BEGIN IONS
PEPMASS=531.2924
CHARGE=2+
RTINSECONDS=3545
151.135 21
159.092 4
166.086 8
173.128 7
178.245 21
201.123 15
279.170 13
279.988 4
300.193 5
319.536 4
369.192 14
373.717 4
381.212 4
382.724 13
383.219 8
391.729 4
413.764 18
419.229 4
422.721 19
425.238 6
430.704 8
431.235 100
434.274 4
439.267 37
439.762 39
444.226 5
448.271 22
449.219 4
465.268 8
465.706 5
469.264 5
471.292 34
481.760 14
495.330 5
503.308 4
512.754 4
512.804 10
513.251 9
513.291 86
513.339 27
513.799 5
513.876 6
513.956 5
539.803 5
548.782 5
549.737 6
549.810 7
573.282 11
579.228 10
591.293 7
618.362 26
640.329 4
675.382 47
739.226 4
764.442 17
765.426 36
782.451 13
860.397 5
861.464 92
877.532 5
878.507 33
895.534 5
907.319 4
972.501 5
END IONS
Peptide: VTWGFPNLK 99%
PTMs: none
Molecular formula: C52H76N12O12
Theoretical neutral mass: 1060.5706 Da
Error: -0.3 ppm
Intensity explained: 40%
Backbone bonds with an ion: 5 of 8
Protein match: Ribosomal protein uL30-like (RPL7L1, Q6DKI1)
Position in protein: 147-155
Labelled peaks: y7^2 = 431.24; y7 = 861.46; y6 = 675.38; y4 = 471.29; y5 = 618.36; y7-NH3^2 = 422.72; b2 = 201.12; y8^2 = 481.76; b3-H2O = 369.19; b5-H2O = 573.28; b5 = 591.29; a2 = 173.13; b4 = 444.23; imm(W) = 159.09

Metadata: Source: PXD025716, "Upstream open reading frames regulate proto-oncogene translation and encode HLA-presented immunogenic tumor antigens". Source species: Homo sapiens. Experimental condition: material: CD34-enriched hematopoietic progenitor cells from mobilized blood; clinical group: benign (no hematological malignancy); extract: HLA class I peptides (W6/32 immunoaffinity); method: nano-LC-MS/MS, Orbitrap Fusion Lumos, CID, positive. Undigested sample; no protease applied. Fragmentation type: CID.